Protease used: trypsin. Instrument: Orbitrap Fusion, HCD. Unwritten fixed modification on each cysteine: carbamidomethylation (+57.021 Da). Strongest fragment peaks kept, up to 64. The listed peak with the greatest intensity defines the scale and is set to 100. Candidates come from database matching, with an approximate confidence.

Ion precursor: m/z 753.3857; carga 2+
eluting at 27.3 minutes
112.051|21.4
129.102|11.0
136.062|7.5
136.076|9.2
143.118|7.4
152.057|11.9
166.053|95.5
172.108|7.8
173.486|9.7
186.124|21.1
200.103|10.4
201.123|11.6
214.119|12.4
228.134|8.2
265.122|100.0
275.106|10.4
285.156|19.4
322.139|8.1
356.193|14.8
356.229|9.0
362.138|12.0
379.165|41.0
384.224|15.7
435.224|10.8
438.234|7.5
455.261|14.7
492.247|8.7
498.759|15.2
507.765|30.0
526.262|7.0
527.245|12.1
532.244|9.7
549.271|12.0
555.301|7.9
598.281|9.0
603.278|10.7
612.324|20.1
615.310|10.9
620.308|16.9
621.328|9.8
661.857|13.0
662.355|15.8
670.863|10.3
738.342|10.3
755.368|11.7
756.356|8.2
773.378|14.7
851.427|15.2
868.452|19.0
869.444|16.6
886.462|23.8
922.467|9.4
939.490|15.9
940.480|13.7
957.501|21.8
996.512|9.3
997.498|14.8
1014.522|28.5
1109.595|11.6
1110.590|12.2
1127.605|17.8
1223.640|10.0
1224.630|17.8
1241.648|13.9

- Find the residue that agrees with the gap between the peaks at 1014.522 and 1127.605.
  The distance between the peaks is 113.083, which fits the residue mass of leucine or isoleucine (L/I), 113.084.

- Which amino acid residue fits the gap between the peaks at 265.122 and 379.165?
  Gap of 114.043 observed, consistent with residue mass 114.043 for asparagine (N).

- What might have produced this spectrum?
  QATKDAGTIAGLNVM[Oxidation]
How sure: 99%
Alternative assignments: nothing close

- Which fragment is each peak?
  [(166.053, "y1 +M[Oxidation]"), (265.122, "y2 +V"), (379.165, "y3 +N"), (492.247, "y4 +L"), (549.271, "y5 +G"), (620.308, "y6 +A"), (200.103, "b2 +QA"), (615.310, "b6"), (773.378, "b8 +GT"), (886.462, "b9 +I"), (957.501, "b10 +A"), (1014.522, "b11 +G"), (507.765, "b11^2"), (1127.605, "b12 +L"), (1241.648, "b13 +N"), (621.328, "b13^2"), (670.863, "b14^2 +V"), (201.123, "y2-CH4SO"), (362.138, "y3-NH3"), (532.244, "y5-NH3"), (603.278, "y6-NH3"), (526.262, "b5-H2O"), (527.245, "b5-NH3"), (598.281, "b6-NH3"), (755.368, "b8-H2O"), (756.356, "b8-NH3"), (868.452, "b9-H2O"), (869.444, "b9-NH3"), (435.224, "b9-NH3^2"), (939.490, "b10-H2O"), (940.480, "b10-NH3"), (996.512, "b11-H2O"), (997.498, "b11-NH3"), (498.759, "b11-H2O^2"), (1109.595, "b12-H2O"), (555.301, "b12-H2O^2"), (1223.640, "b13-H2O"), (1224.630, "b13-NH3"), (612.324, "b13-H2O^2"), (661.857, "b14-H2O^2"), (662.355, "b14-NH3^2"), (172.108, "a2"), (186.124, "int NV-CO"), (214.119, "int NV"), (228.134, "int LN"), (285.156, "int GLN"), (356.193, "int AGLN"), (384.224, "int GLNV"), (1110.590, "b12-H2O isotope")]